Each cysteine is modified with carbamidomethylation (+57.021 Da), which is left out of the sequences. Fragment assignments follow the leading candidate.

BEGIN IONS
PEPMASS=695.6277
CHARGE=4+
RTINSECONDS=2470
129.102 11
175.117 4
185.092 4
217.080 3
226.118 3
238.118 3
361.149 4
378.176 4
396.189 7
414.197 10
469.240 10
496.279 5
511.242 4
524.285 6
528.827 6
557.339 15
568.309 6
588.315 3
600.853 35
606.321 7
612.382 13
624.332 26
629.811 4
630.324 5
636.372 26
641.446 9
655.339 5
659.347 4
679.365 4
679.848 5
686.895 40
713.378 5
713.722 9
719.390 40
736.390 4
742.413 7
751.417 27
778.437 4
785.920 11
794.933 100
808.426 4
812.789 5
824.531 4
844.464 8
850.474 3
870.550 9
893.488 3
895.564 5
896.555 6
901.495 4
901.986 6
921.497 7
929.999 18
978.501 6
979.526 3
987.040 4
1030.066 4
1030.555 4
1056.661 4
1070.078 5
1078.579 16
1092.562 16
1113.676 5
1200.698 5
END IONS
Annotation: 175.117 (y1+ +R); 641.446 (y5+); 870.550 (y7+ +TQ); 1056.661 (y9+ +SV); 528.827 (y9++); 1113.676 (y10+ +G); 557.339 (y10++); 1200.698 (y11+ +S); 600.853 (y11++); 636.372 (y12++ +A); 686.895 (y13++ +T); 751.417 (y14++ +E); 794.933 (y15++ +S); 844.464 (y16++ +V); 901.495 (y17++ +N); 929.999 (y18++ +G); 1030.066 (y20++ +SL); 1078.579 (y21++ +P); 719.390 (y21+++); 226.118 (b3+ +AGP); 414.197 (b5+ +TS); 511.242 (b6+ +P); 624.332 (b7+ +I); 808.426 (b9+ +PS); 921.497 (b10+ +L); 1092.562 (b12+ +GN); 742.413 (y14-H2O++); 785.920 (y15-H2O++); 1070.078 (y21-NH3++); 396.189 (b5-H2O+); 606.321 (b7-H2O+); 185.092 (internal SP); 217.080 (internal SE); 469.240 (internal PSLGN); 568.309 (internal PSLGNV)
Peptide call: AGPTSPIPSLGNVSETASGSVTQPKKIR - 0.99
Precursor mass error: -2.1 ppm; Share of listed intensity explained: 77%; Protein: CD2-associated protein (CD2AP, Q9Y5K6); Protein positions: 185-212

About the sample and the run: Sampled organism(s): Homo sapiens. Fragmentation type: HCD.